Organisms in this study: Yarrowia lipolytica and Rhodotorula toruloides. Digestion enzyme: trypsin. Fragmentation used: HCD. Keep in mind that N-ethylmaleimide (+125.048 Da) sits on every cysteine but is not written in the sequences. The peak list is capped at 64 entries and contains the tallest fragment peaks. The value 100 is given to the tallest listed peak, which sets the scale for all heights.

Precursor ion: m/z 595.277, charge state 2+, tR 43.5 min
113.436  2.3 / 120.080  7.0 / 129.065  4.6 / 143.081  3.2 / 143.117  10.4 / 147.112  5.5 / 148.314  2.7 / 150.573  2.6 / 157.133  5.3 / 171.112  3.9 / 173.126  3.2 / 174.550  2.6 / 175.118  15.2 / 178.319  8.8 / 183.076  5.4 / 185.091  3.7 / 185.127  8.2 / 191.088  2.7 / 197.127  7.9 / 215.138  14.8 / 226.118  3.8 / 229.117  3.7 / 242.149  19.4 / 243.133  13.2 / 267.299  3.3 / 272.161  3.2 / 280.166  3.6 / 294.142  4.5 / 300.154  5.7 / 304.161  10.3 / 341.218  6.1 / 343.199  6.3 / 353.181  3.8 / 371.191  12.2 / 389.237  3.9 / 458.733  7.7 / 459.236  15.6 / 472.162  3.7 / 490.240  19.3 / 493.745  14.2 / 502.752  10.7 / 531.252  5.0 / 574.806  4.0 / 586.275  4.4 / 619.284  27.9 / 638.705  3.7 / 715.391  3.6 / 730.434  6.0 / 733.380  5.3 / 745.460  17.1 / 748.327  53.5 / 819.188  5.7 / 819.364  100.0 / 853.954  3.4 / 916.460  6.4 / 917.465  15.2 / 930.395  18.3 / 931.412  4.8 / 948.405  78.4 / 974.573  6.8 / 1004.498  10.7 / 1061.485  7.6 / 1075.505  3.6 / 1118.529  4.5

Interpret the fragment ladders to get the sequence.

For precursor m/z 595.277 and charge 2+: neutral mass 1188.539 Da.

Here is the y series, read from the C-terminus and starting from water plus a proton (19.018):
y1 175.118: +156.100 = R
y2 304.161: +129.043 = E
y3 490.240: +186.079 = W
y4 619.284: +129.044 = E
y5 748.327: +129.043 = E
y6 819.364: +71.037 = A
y7 948.405: +129.041 = E
y8 1061.485: +113.080 = L/I
MH+ minus the last y ion: 128.06 = perhaps Q, or A + G (order unknown)

b ions, from the N-terminus, starting at a proton (1.007):
b? 129.065: +128.058 = perhaps Q, or A + G (order unknown)
b? 242.149: +113.084 = L/I
b? 371.191: +129.042 = E

That gives (128.058 Da)LEAEEWER; these steps do not settle the rest. Leu and Ile weigh the same, so both are written L.

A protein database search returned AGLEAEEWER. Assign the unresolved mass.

AG weighs 128.059, for the gap of 128.058.
The whole peptide comes to 1188.541 Da, against 1188.539 measured.

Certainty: secure, 99%
Annotated peaks: 175.118 = y1+ | 304.161 = y2+ | 490.240 = y3+ | 619.284 = y4+ | 748.327 = y5+ | 819.364 = y6+ | 948.405 = y7+ | 1061.485 = y8+ | 531.252 = y8++ | 129.065 = b2+ | 242.149 = b3+ | 371.191 = b4+ | 930.395 = y7-H2O+ | 353.181 = b4-H2O+ | 343.199 = a4+ | 586.275 = prec-H2O++ | 143.117 = int GL-CO | 171.112 = int GL | 215.138 = int LE-CO | 243.133 = int LE | 300.154 = int GLE